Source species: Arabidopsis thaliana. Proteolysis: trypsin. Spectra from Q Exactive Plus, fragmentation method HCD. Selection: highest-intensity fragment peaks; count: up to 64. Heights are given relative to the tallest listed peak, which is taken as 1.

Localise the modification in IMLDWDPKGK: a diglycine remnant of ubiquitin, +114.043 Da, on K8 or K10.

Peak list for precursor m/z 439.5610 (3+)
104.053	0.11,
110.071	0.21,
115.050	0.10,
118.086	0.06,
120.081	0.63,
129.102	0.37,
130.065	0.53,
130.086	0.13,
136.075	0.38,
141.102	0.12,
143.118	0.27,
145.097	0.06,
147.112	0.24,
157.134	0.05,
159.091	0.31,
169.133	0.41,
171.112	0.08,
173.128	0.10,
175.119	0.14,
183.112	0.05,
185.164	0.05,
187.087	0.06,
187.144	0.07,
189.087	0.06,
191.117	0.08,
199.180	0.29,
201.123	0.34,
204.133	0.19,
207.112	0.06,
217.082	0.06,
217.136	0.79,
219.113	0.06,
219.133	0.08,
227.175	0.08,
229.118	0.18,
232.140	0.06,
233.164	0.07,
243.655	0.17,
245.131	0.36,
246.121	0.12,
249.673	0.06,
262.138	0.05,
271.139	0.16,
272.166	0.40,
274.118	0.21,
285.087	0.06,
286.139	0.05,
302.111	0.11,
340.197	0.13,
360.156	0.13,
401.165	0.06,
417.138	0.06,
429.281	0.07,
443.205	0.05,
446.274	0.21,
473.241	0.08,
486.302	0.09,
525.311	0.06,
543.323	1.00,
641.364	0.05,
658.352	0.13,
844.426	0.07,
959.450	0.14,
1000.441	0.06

The answer is K8, corresponding to IMLDWDPK[+114.0429]GK. y1 at 147.112 and y2 at 204.133 can be explained by K8 but not by K10.

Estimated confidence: very high, 99%
Interpreted peaks:
mz,ion
147.11,y1
204.13,y2
446.27,y3
543.32,y4
272.17,y4++
658.35,y5
844.43,y6
959.45,y7
245.13,b2
473.24,b4
129.10,y1-H2O
130.09,y1-NH3
525.31,y4-H2O
217.14,a2
360.16,internal MLD
417.14,internal DWD
104.05,imm(M)
159.09,imm(W)